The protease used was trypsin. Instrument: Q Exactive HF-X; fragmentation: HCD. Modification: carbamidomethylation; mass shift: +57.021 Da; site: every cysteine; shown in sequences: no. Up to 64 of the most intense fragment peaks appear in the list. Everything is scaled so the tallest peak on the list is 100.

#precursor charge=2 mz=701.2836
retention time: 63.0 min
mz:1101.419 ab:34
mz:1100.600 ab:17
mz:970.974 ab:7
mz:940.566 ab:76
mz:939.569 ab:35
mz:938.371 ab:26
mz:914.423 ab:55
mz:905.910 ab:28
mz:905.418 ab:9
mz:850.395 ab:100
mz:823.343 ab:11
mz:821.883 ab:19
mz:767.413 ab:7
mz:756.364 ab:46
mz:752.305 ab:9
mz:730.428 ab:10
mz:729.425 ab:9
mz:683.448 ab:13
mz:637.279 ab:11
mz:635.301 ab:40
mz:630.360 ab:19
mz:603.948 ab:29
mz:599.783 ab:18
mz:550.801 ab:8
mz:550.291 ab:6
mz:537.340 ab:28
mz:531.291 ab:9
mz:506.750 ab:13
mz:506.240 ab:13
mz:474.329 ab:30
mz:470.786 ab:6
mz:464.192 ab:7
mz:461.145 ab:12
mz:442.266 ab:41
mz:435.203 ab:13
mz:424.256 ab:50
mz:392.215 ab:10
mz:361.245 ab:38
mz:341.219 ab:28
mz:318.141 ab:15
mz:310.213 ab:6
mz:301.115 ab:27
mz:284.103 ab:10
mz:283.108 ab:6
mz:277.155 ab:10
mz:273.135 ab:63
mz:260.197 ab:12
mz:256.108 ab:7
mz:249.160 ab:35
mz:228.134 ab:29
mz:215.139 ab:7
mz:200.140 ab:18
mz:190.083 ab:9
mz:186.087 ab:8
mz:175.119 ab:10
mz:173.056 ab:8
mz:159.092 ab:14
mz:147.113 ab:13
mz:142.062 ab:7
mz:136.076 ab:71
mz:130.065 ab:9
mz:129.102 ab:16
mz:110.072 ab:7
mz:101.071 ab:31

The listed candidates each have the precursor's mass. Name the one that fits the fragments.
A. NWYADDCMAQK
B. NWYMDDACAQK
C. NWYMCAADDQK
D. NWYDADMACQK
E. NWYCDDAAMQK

NWYDADMACQK, candidate D.

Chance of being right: 0.99
Peak annotations:
101.071	Q immonium
129.102	y1-H2O
136.076	Y immonium
147.113	y1
159.092	W immonium
273.135	a2
284.103	b2-NH3
435.203	y3
464.192	b3
506.240	y4
637.279	y5
752.305	y6
823.343	y7
938.371	y8